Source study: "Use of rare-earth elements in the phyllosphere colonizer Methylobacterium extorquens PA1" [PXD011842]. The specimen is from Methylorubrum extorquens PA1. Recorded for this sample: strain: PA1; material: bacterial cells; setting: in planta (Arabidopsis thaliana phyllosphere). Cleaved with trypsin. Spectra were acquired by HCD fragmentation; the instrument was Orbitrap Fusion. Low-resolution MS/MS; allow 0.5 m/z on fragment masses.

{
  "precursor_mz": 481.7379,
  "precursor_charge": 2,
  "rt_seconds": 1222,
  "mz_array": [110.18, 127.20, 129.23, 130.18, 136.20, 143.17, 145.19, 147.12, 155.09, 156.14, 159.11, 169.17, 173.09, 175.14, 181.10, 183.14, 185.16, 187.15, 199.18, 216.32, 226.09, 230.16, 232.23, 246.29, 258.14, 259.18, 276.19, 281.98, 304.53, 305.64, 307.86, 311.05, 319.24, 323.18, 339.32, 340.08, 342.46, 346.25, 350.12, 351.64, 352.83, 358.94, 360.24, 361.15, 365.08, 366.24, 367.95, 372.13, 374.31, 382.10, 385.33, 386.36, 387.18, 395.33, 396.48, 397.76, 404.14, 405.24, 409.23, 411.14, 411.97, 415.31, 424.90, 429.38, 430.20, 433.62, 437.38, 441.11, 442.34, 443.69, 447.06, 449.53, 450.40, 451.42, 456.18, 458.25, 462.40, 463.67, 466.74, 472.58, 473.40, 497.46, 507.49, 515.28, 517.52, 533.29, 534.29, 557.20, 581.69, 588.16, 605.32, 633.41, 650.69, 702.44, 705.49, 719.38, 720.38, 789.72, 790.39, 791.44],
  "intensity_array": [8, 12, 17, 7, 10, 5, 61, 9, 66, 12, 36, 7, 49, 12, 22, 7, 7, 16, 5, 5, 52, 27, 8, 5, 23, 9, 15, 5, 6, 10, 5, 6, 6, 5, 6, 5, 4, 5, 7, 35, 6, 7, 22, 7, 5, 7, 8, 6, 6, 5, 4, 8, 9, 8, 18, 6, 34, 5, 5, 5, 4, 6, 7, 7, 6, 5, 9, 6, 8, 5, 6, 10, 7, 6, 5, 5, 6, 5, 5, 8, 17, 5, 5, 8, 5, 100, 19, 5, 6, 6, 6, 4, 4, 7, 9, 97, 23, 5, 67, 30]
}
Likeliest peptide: ATAWEQTR [high]
Modified residues: none; Molecular formula: C41H63N13O14; Backbone bonds with an ion: 6 of 7; Order not shown by the fragments: A1-T2
Annotation: 145.19 (a2); 155.09 (b2-H2O); 159.11 (Imm-W); 173.09 (b2); 175.14 (y1); 226.09 (b3-H2O); 258.14 (y2-H2O or y4-H2O 2+); 276.19 (y2); 360.24 (y5 2+); 387.18 (y3-NH3); 404.14 (y3); 405.24 (y3 isotope); 437.38 (y7-H2O 2+); 515.28 (y4-H2O); 533.29 (y4); 534.29 (y4 isotope); 719.38 (y5); 720.38 (y5 isotope); 790.39 (y6); 791.44 (y6 isotope)